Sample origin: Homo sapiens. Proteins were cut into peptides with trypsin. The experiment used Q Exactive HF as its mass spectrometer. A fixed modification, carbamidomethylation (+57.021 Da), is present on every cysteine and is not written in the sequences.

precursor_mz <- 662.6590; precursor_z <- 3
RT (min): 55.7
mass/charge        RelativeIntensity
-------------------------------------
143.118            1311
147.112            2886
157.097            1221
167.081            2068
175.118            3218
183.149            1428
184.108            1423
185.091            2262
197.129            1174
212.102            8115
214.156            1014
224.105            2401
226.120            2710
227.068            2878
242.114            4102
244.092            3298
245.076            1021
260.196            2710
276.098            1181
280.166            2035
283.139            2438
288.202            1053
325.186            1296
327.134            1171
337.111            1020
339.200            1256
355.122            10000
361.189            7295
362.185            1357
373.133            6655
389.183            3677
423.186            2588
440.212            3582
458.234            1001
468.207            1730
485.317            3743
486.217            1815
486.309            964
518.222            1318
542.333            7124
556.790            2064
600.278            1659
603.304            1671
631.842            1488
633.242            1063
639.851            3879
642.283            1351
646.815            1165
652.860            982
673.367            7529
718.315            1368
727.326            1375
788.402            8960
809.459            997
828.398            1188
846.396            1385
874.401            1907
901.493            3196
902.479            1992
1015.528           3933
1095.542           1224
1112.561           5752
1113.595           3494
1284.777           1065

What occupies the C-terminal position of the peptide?
Lysine [K].

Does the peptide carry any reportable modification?
No, none to report.

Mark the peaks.
147.112: y1 | 260.196: y2 | 485.317: y4 | 542.333: y5 | 673.367: y6 | 788.402: y7 | 901.493: y8 | 1015.528: y9 | 1112.561: y10 | 556.790: y10 2+ | 245.076: b2 | 373.133: b3 | 486.217: b4 | 727.326: b7 | 874.401: b8 | 1095.542: y10-NH3 | 227.068: b2-H2O | 355.122: b3-H2O | 468.207: b4-H2O | 846.396: a8 | 157.097: internal PS-CO | 167.081: internal PS-H2O | 184.108: internal PN-CO | 185.091: internal PS | 212.102: internal PN | 224.105: internal PSG-H2O | 226.120: internal PQ | 242.114: internal PSG | 244.092: internal DQ | 283.139: internal GPQ | 325.186: internal PNI | 339.200: internal QLP | 389.183: internal PSGF | 440.212: internal PNID | 600.278: internal PSGFPN

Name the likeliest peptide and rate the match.
EDQLPSGFPNIDMGPQLK
Certainty: secure

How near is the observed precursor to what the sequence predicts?
The theoretical m/z is 662.6594, which gives an error of -0.6 ppm.